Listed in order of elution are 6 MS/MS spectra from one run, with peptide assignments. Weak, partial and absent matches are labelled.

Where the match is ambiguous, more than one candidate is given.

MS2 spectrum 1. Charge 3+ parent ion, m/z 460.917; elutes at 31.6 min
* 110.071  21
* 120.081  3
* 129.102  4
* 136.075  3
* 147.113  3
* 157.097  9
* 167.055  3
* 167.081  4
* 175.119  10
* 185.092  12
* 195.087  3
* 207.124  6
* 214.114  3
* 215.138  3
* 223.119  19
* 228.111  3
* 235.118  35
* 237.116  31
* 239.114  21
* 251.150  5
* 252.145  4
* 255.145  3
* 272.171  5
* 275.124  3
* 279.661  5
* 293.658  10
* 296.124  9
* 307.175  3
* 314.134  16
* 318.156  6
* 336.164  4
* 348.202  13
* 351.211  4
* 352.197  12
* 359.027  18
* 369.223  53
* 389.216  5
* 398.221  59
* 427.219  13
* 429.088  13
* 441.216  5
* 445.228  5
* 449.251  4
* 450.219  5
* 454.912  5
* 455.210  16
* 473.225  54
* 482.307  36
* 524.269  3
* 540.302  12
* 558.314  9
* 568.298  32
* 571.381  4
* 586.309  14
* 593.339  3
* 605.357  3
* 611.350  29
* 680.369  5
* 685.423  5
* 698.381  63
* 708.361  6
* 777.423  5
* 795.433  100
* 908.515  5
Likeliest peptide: HTPHLPSELPPR
Est. probability: 99%
From protein: Transmembrane protein 171 (TMEM171, Q8WVE6); Location: 292-303; Protein's organism: Homo sapiens
Interpreted peaks: 175.119 y1 | 272.171 y2 | 369.223 y3 | 482.307 y4 | 611.350 y5 | 698.381 y6 | 795.433 y7 | 398.221 y7^2 | 908.515 y8 | 239.114 b2 | 336.164 b3 | 473.225 b4 | 237.116 b4^2 | 586.309 b5 | 293.658 b5^2 | 450.219 b8^2 | 255.145 y2-17 | 351.211 y3-18 | 352.197 y3-17 | 593.339 y5-18 | 680.369 y6-18 | 777.423 y7-18 | 389.216 y7-18^2 | 318.156 b3-18 | 455.210 b4-18 | 228.111 b4-18^2 | 568.298 b5-18 | 441.216 b8-18^2 | 445.228 a4 | 558.314 a5 | 454.912 precursor-18^3 | 157.097 PS-28 internal | 167.081 PS-18 internal | 185.092 PS internal | 207.124 PH-28 internal | 235.118 PH internal | 251.150 HL internal | 296.124 PSE-18 internal | 314.134 PSE internal | 348.202 PHL internal | 427.219 LPSE internal | 449.251 TPHL internal | 524.269 PSELP internal | 110.071 imm H

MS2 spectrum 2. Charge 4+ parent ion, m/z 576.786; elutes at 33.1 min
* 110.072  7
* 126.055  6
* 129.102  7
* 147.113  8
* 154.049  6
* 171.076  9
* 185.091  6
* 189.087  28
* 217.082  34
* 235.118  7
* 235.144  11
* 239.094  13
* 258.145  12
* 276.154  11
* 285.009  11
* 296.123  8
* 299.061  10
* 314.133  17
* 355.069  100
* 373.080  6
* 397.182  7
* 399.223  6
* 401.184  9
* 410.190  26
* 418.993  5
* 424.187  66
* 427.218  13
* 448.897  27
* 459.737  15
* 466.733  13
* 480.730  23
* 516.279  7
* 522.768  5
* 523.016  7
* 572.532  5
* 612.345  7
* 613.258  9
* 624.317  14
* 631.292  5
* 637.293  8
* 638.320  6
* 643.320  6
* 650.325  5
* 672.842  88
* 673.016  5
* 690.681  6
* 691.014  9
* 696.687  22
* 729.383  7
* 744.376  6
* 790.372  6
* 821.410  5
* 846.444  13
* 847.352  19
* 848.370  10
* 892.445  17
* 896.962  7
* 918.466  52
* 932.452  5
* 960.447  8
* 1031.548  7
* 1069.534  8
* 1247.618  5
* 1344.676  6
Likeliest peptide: SEASHTPHLPSELPPRYEEK
Est. probability: 99%
From protein: Transmembrane protein 171 (TMEM171, Q8WVE6); Location: 288-307; Protein's organism: Homo sapiens
Interpreted peaks: 147.113 y1 | 276.154 y2 | 821.410 y6 | 918.466 y7 | 459.737 y7^2 | 1031.548 y8 | 516.279 y8^2 | 1247.618 y10 | 624.317 y10^2 | 1344.676 y11 | 672.842 y11^2 | 448.897 y11^3 | 729.383 y12^2 | 846.444 y14^2 | 896.962 y15^2 | 696.687 y18^3 | 522.768 y18^4 | 217.082 b2 | 613.258 b6 | 424.187 b8^2 | 960.447 b9 | 480.730 b9^2 | 637.293 b12^2 | 129.102 y1-18 | 258.145 y2-18 | 189.087 a2 | 932.452 a9 | 572.532 precursor-17^4 | 185.091 PS internal | 235.118 PH internal | 296.123 PSE-18 internal | 314.133 PSE internal | 397.182 ASHT internal | 427.218 LPSE internal | 643.320 PPRYE internal | 110.072 imm H | 523.016 y18^4+i

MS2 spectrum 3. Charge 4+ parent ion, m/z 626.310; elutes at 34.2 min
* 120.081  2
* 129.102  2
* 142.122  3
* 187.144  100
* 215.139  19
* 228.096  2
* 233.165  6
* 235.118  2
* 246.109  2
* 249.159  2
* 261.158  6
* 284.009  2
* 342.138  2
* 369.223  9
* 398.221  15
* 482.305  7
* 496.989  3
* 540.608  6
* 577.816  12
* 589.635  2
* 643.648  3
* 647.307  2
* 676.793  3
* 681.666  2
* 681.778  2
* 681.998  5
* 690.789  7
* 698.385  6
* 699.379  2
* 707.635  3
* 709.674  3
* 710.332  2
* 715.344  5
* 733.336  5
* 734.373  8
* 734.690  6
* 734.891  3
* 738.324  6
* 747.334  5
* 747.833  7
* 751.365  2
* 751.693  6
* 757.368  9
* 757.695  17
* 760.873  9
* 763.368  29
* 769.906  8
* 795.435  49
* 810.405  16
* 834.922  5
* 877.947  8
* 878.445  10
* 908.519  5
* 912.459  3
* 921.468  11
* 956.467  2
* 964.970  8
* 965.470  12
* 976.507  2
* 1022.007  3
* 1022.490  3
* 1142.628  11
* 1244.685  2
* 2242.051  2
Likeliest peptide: TISGTNSSSEASHTPHLPSELPPR
Est. probability: 99%
From protein: Transmembrane protein 171 (TMEM171, Q8WVE6); Location: 280-303; Protein's organism: Homo sapiens
Interpreted peaks: 369.223 y3 | 482.305 y4 | 698.385 y6 | 795.435 y7 | 398.221 y7^2 | 908.519 y8 | 1142.628 y10 | 769.906 y14^2 | 877.947 y16^2 | 921.468 y17^2 | 964.970 y18^2 | 643.648 y18^3 | 1022.007 y19^2 | 681.666 y19^3 | 715.344 y20^3 | 763.368 y22^3 | 215.139 b2 | 912.459 y17-18^2 | 956.467 y18-17^2 | 187.144 a2 | 228.096 SGT-18 internal | 235.118 PH internal | 246.109 SGT internal | 878.445 y16^2+i | 965.470 y18^2+i

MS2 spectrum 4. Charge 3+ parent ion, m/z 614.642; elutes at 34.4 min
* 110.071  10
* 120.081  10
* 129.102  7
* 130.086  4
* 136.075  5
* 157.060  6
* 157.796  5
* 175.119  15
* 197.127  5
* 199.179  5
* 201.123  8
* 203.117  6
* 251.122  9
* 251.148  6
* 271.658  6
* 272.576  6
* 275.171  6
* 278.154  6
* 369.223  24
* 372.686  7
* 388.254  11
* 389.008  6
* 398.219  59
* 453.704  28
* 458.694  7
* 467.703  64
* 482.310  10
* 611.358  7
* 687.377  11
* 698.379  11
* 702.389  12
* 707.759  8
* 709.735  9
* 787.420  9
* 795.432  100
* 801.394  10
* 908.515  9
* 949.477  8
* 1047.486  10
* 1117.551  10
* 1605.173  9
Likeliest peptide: SSEASHTPHLPSELPPR
Est. probability: 90%
From protein: Transmembrane protein 171 (TMEM171, Q8WVE6); Location: 287-303; Protein's organism: Homo sapiens
Interpreted peaks: 175.119 y1 | 369.223 y3 | 482.310 y4 | 611.358 y5 | 698.379 y6 | 795.432 y7 | 398.219 y7^2 | 908.515 y8 | 467.703 b9^2 | 1047.486 b10 | 157.060 b2-18 | 458.694 b9-18^2 | 251.148 HL internal | 110.071 imm H

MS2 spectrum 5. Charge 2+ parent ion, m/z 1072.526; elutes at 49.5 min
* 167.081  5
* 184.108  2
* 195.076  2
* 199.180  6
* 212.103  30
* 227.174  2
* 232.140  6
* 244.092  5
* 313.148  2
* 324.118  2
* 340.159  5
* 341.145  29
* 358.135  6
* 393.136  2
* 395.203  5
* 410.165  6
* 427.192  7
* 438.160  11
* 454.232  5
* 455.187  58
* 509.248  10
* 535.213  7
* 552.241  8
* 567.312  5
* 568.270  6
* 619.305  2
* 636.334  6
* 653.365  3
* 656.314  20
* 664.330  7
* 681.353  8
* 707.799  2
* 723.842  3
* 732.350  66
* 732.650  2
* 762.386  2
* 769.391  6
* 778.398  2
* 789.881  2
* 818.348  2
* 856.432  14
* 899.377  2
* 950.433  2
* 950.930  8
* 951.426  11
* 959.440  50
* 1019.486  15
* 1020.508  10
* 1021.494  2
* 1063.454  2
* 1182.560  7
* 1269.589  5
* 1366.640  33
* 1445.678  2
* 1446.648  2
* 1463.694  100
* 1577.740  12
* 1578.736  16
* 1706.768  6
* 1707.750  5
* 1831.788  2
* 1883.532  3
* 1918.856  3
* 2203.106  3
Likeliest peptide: LLPNENPPSYYSIFNYGR
Est. probability: 99%
From protein: Transmembrane protein 171 (TMEM171, Q8WVE6); Location: 245-262; Protein's organism: Homo sapiens
Interpreted peaks: 232.140 y2 | 395.203 y3 | 509.248 y4 | 656.314 y5 | 769.391 y6 | 856.432 y7 | 1019.486 y8 | 1182.560 y9 | 1269.589 y10 | 1366.640 y11 | 1463.694 y12 | 732.350 y12^2 | 1577.740 y13 | 1706.768 y14 | 959.440 y16^2 | 227.174 b2 | 567.312 b5 | 681.353 b6 | 778.398 b7 | 1445.678 y12-18 | 1446.648 y12-17 | 723.842 y12-17^2 | 950.433 y16-18^2 | 950.930 y16-17^2 | 664.330 b6-17 | 199.180 a2 | 653.365 a6 | 184.108 PN-28 internal | 212.103 PN internal | 244.092 NE internal | 341.145 PNE internal | 358.135 NEN internal | 454.232 LPNE internal | 455.187 PNEN internal | 552.241 PNENP internal | 951.426 y16-17^2+i | 1578.736 y13+i

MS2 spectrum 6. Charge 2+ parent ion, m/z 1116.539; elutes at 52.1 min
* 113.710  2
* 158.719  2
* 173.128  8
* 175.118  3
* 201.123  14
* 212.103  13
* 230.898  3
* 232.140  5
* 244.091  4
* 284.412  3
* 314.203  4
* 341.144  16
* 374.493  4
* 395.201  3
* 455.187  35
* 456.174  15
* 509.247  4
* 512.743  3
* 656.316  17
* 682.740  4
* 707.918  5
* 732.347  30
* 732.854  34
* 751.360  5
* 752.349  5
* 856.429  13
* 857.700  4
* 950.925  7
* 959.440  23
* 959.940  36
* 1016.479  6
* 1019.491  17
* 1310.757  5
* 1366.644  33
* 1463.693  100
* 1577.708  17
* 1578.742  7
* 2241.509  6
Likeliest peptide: SLLPNEN(+0.98)PPSYYSIFNYGR
Est. probability: 40%
Also possible: SLLPN(+0.98)ENPPSYYSIFNYGR 35%; SLLPNENPPSYYSIFNYGR isolated at M+1 15%
From protein: Transmembrane protein 171 (TMEM171, Q8WVE6); Location: 244-262; Protein's organism: Homo sapiens
Interpreted peaks (top candidate): 175.118 y1 | 232.140 y2 | 395.201 y3 | 509.247 y4 | 656.316 y5 | 856.429 y7 | 1019.491 y8 | 1366.644 y11 | 732.347 y12^2 | 1578.742 y13 | 959.940 y16^2 | 1016.479 y17^2 | 201.123 b2 | 314.203 b3 | 1463.693 b13 | 950.925 y16-18^2 | 751.360 b7-18 | 752.349 b7-17 | 173.128 a2 | 212.103 PN internal | 244.091 NE internal | 341.144 PNE internal | 456.174 PNEN(+0.98) internal | 732.854 y12^2+i

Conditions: The sample was sourced from Homo sapiens. The spectra were recorded with HCD fragmentation.